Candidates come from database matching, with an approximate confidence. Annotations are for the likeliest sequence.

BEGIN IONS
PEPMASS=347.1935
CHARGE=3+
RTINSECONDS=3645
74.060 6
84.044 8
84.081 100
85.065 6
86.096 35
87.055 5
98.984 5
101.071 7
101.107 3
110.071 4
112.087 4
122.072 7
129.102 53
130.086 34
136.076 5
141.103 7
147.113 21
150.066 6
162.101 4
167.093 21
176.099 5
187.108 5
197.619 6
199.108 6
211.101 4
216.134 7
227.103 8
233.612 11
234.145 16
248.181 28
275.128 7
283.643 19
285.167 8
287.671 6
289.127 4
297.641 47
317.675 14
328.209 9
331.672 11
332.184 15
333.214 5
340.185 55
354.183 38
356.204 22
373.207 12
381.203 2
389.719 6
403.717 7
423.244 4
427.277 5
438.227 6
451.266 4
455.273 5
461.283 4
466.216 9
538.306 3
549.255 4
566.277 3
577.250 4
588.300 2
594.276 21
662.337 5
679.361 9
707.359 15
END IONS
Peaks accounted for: y1 at 147.11 | y1++ at 74.06 | y2 at 234.15 | y3 at 333.21 | y7++ at 423.24 | b2++ at 176.10 | b3 at 466.22 | b3++ at 233.61 | b4 at 594.28 | b4++ at 297.64 | b5 at 707.36 | b5++ at 354.18 | b6++ at 403.72 | y1-H2O at 129.10 | y1-NH3 at 130.09 | y2-H2O at 216.13 | b4-NH3 at 577.25 | b4-NH3++ at 289.13 | a1 at 167.09 | a4 at 566.28 | a5 at 679.36 | imm. Q-NH3 at 84.04 | imm. K-NH3 at 84.08 | imm. L/I at 86.10 | imm. Q at 101.07 | imm. K at 101.11 | imm. H at 110.07 | imm. R-NH3 at 112.09
Interpretation: (cam)-HRDQIVSK
ID confidence: toss-up
Alternatives: H(cam)RDQIVSK (long shot)
The site of the modification is ambiguous.

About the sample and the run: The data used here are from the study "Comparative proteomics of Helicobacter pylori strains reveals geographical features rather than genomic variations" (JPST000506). The sample: organism: Helicobacter pylori. The digesting enzyme was trypsin.